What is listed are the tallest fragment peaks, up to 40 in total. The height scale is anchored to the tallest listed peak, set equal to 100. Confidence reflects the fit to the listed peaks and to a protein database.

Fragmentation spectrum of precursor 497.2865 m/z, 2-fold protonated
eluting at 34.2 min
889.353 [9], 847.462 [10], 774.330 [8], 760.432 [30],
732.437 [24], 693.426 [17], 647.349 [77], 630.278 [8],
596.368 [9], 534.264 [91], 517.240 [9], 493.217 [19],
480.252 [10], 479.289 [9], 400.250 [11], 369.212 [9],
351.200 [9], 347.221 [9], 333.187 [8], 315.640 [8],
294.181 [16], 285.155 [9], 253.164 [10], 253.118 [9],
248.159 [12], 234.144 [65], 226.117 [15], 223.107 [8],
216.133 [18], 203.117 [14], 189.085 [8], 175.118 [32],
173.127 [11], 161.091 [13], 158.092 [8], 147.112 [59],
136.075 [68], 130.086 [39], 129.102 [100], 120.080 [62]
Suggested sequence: RVYDLISK
Match probability: 0.99
Modifications: none | Molecular formula: C45H76N12O13 | Calculated mass: 992.5655 Da | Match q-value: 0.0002 | Protein: MAGE family member B11 (Mageb11, G3UW88) | Position in protein: 156-163 | Measured neutral mass: 992.558 Da | Stretches of unproven order: R1-D4
Peak assignments:
147.11  y1
234.14  y2
534.26  b4
647.35  b5
760.43  b6
847.46  b7
129.10  y1-H2O
130.09  y1-NH3
216.13  y2-H2O
517.24  b4-NH3
732.44  a6
136.08  Imm-Y
Probably mixed in: TSLRPQTFYDGSHC(cam)SAR/4 at m/z 496.48, with y1 175.12, b2 189.09, y3 333.19, y4 493.22, y5 630.28, y7 774.33, y8 889.35

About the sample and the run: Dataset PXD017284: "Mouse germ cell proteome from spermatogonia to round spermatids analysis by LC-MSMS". Material from Mus musculus was analysed. Recorded for this sample: material: male germ cells; fraction: fraction 4. The digest was prepared with trypsin. Instrument: Q Exactive HF; fragmentation: HCD.